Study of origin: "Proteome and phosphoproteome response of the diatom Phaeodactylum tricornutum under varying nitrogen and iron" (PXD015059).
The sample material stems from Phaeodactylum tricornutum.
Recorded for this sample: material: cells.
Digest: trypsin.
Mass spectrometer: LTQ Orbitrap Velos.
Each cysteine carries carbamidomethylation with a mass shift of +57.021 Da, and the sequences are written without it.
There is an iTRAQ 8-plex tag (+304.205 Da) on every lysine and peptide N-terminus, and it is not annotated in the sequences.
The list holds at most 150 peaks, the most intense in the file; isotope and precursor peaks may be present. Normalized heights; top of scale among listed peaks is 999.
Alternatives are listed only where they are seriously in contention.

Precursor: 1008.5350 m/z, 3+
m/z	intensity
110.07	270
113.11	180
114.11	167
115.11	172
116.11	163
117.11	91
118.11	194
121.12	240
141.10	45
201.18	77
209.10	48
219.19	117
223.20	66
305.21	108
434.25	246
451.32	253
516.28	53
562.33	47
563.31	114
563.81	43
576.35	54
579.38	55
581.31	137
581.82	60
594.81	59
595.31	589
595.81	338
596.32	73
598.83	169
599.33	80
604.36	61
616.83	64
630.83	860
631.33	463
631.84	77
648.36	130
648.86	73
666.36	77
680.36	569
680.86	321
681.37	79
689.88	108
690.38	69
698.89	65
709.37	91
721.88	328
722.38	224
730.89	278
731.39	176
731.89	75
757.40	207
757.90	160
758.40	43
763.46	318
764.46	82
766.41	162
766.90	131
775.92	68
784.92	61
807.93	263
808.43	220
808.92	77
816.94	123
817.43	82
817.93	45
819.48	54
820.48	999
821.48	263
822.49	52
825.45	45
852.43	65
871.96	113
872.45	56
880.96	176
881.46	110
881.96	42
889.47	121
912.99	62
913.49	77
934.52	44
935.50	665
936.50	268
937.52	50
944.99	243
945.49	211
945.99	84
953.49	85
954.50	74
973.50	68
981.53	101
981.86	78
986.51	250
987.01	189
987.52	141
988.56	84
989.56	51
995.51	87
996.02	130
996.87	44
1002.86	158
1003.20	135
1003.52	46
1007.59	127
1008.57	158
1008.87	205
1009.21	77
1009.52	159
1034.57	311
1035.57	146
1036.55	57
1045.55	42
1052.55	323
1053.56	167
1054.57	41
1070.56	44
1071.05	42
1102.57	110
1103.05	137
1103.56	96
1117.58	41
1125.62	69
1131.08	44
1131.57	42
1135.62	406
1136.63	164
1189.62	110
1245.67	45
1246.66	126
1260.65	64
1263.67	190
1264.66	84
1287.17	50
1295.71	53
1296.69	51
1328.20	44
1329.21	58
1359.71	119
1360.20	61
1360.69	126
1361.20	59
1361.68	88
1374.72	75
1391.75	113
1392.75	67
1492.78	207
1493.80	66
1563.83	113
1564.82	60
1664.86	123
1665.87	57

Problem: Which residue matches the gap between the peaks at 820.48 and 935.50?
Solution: Spacing 115.02 -> aspartate (D), residue mass 115.03.

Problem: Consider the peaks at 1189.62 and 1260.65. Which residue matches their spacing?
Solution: Subtraction gives 71.03, which matches the residue mass of alanine (A) (71.04).

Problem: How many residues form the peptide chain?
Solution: Length: 23 residues.

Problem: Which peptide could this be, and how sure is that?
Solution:
#1 EGLM(+15.99)TTVHAVTATQQTVDGPSQK: 99%

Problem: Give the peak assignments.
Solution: 820.48 y(5), 630.83 b(9)++, 935.50 y(6), 595.31 b(8)++, 680.36 b(10)++, 631.33 b(9)++ isotope, 1135.62 y(8), 595.81 b(8)++ isotope, 721.88 b(11)-H2O++, 1052.55 b(7), 680.86 b(10)++ isotope, 763.46 y(4), 1034.57 y(7), 730.89 b(11)++, 110.07 Imm-H, 936.50 y(6) isotope, 807.93 b(13)-H2O++, 821.48 y(5) isotope, 451.32 y(1), 986.51 y(16)++, 434.25 b(1), 944.99 b(15)++, 121.12 tag reporter, 722.38 b(11)-H2O++ isotope, 808.43 b(13)-H2O++ isotope, 945.49 b(15)++ isotope, 1492.78 y(11), 757.40 b(12)-H2O++, 118.11 tag reporter, 1263.67 y(9), 987.01 y(16)++ isotope, 113.11 tag reporter, 731.39 b(11)++ isotope, 880.96 b(14)++, 115.11 tag reporter, 1053.56 b(7) isotope, 114.11 tag reporter, 1136.63 y(8) isotope, 116.11 tag reporter, 766.41 b(12)++, 757.90 b(12)-H2O++ isotope, 1002.86 p-NH3+++, 1035.57 y(7) isotope, 987.52 y(16)++ 2nd isotope, 1003.20 p-NH3+++ isotope, 766.90 b(12)++ isotope, 1246.66 y(9)-NH3, 816.94 b(13)++, 1664.86 y(13), 1359.71 b(10), 1563.83 y(12), 871.96 b(14)-H2O++, 1391.75 y(10), 1102.57 b(18)++, 1189.62 b(8), 881.46 b(14)++ isotope, 305.21 intact tag, 117.11 tag reporter, 995.51 b(16)++, 953.49 b(6), 1264.66 y(9) isotope, 945.99 b(15)++ 2nd isotope, 988.56 b(7)-CH4SO, 817.43 b(13)++ isotope, 764.46 y(4) isotope, 681.37 b(10)++ 2nd isotope, 631.84 b(9)++ 2nd isotope, 731.89 b(11)++ 2nd isotope, 1374.72 y(10)-NH3, 954.50 b(6) isotope, 596.32 b(8)++ 2nd isotope, 1392.75 y(10) isotope, 1493.80 y(11) isotope, 852.43 b(5), 1260.65 b(9), 604.36 b(3), 1564.82 y(12) isotope, 1036.55 b(17)-NH3++, 1665.87 y(13) isotope, 872.45 b(14)-NH3++, 579.38 y(2), 576.35 a(3), 1295.71 b(10)-CH4SO, 822.49 y(5) 2nd isotope, 989.56 b(7)-CH4SO isotope, 1287.17 y(22)-NH3++, 209.10 internal HA, 1245.67 y(9)-H2O, 817.93 b(13)++ 2nd isotope, 1131.08 b(19)++, 758.40 b(12)-H2O++ 2nd isotope, 881.96 b(14)++ 2nd isotope, 1054.57 b(7) 2nd isotope

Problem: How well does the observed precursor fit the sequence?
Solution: Taking 1008.5358 as the calculated m/z, the error equals -0.8 ppm.

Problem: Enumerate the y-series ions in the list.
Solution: y1, y2, y4, y5, y6, y7, y8, y9, y10, y11, y12, y13 and y16.